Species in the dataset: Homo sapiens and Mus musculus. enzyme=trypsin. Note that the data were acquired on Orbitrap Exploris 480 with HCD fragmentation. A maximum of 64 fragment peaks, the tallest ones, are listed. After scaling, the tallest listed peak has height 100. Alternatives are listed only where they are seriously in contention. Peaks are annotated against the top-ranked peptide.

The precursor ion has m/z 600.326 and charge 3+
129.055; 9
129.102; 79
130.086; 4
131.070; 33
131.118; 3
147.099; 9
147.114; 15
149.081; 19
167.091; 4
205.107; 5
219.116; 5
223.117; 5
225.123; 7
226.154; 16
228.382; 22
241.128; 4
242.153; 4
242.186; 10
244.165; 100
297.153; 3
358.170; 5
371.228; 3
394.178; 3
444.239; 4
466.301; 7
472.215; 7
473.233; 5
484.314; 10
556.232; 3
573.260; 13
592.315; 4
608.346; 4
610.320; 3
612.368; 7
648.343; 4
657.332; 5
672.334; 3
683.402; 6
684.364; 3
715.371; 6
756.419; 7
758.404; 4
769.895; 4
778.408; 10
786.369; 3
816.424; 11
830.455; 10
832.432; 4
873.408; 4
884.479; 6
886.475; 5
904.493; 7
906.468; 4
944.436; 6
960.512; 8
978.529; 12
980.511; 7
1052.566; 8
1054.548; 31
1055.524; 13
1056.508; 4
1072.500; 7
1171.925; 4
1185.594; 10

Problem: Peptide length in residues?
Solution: Its length is 16 residues.

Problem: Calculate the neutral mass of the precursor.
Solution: Subtract 1.00728 from the m/z and multiply the result by 3: 1797.956 Da.

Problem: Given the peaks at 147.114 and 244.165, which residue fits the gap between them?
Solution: Subtraction gives 97.051, which matches the residue mass of proline (P) (97.053).

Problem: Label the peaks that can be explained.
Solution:
* 129.102 = y1-18
* 130.086 = y1-17
* 147.114 = y1
* 225.123 = b2-18
* 226.154 = y2-18
* 244.165 = y2
* 358.170 = internal KND
* 371.228 = b3
* 466.301 = b4-18
* 472.215 = internal NKND
* 473.233 = y4
* 484.314 = b4
* 612.368 = b5
* 683.402 = b6
* 715.371 = y6
* 769.895 = b14-17^2+
* 778.408 = b14^2+
* 816.424 = y7
* 884.479 = b8

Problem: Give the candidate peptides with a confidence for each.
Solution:
  [+42.0106]-SLKLQASNVTNKNDPK	high